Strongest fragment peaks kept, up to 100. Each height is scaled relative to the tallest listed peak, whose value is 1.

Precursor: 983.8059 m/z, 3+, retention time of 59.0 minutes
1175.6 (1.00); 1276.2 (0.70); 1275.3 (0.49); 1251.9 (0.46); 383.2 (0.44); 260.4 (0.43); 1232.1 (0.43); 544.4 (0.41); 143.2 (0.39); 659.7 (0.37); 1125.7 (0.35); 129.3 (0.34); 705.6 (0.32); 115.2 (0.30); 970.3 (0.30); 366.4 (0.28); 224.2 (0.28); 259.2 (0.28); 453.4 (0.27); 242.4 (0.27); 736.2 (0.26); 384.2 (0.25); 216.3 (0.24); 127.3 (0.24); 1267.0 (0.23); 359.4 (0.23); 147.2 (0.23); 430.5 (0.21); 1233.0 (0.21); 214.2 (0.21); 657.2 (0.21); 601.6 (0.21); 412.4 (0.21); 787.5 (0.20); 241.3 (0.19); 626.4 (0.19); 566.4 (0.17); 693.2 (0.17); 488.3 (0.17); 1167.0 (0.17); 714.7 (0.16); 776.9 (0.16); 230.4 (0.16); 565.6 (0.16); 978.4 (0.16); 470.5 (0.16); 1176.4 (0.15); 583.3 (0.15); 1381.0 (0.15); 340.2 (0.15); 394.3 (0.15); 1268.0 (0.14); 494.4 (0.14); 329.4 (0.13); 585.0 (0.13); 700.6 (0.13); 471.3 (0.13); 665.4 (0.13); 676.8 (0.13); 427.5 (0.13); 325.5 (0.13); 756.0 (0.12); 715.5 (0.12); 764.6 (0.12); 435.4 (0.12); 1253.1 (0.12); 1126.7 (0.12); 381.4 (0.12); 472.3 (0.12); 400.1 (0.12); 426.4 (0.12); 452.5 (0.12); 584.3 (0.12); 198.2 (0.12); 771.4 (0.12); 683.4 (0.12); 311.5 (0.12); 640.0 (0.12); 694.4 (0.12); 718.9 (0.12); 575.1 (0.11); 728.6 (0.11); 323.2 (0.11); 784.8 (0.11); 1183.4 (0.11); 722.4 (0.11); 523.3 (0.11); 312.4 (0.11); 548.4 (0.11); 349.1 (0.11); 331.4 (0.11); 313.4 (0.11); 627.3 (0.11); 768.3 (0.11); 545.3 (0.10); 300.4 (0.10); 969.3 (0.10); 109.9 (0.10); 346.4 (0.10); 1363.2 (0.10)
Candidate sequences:
1) AASK(+43.01)SIVNNGHSFNVEFDDSQDNAVLK | 90%
Elemental formula: C125H193N37O46 | Bonds covered: 16 of 26 | Residues the ladder does not order: N8-N14, F17-S20
Ions assigned:
a2 115.2
y1-H2O 129.3
b2 143.2
y1 147.2
b3 230.4
y2-H2O 242.4
y2 260.4
y3 359.4
y4-H2O 412.4
y4 430.5
b5-H2O 470.5
b5 488.3
y5 544.4
y5 isotope 545.3
b6 601.6
y6 659.7
b7 700.6
b14 2+ 736.2
y7 787.5
y20 2+ 1125.7
y11 1251.9
y11 isotope 1253.1
y23 2+ 1275.3
y12 1381.0

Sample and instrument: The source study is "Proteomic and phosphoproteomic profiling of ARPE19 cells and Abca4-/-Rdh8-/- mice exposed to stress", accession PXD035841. The study covers Homo sapiens and Mus musculus. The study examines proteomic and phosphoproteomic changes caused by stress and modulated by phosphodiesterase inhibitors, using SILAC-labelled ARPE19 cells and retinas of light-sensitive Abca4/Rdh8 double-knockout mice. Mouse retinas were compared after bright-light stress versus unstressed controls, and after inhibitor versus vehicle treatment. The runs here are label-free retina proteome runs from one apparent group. Sample conditions: genotype: Abca4-/-Rdh8-/- double knockout; material: retina. Proteins were proteolysed with trypsin. Instrument: Orbitrap Fusion Lumos, HCD. Expect fragment mass errors of up to 0.5 m/z.